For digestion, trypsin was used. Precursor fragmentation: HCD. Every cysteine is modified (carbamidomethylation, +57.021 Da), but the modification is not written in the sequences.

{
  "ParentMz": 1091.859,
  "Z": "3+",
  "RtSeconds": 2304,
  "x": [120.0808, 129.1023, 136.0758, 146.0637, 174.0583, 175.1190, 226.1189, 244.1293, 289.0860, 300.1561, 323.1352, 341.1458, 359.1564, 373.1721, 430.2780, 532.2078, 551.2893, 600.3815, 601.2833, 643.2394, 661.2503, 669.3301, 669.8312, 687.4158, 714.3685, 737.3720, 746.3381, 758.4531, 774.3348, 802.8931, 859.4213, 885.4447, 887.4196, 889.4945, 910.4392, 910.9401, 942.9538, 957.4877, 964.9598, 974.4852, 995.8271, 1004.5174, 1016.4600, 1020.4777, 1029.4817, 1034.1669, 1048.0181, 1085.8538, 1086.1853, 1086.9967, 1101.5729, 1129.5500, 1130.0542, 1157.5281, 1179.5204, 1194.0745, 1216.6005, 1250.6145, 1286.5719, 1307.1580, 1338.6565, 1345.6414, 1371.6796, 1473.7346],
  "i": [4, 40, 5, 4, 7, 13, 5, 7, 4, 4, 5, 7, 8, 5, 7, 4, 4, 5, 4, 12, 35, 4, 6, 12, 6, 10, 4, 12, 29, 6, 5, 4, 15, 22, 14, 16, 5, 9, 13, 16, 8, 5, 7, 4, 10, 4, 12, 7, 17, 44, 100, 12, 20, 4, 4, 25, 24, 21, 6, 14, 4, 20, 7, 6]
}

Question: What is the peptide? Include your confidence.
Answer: [Acetyl]-MDDKELIEYFKSQMKEDPDMASAVAAIR, probability 99%

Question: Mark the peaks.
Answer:
1101.57: y11
1087.00: b17^2
661.25: b5
774.33: b6
1194.07: y21^2
1216.60: y12
889.49: y9
1250.61: y22^2
1345.64: y13
1130.05: y20^2 M+1
1086.19: p-NH3^3
910.94: y17^2 M+1
974.49: y18^2
887.42: b7
1307.16: y23^2
910.44: y17^2
175.12: y1
964.96: b15^2
643.24: b5-H2O
1048.02: y19^2
687.42: y7
1129.55: y20^2
758.45: y8
737.37: y14^2
1029.48: b16^2
957.49: y25^3
359.16: DDK internal
995.83: y26^3
1371.68: y24^2
174.06: b1
244.13: DK internal
1085.85: p-H2O^3
1016.46: b8
430.28: y4
1473.73: y14
802.89: y15^2
600.38: y6
373.17: DKE internal
1004.52: y10
859.42: a7
136.08: immonium Y
289.09: b2
1020.48: b16-H2O^2
1034.17: y27^3
532.21: b4
1179.52: b9
146.06: a1
746.34: a6
120.08: immonium F
551.29: y11^2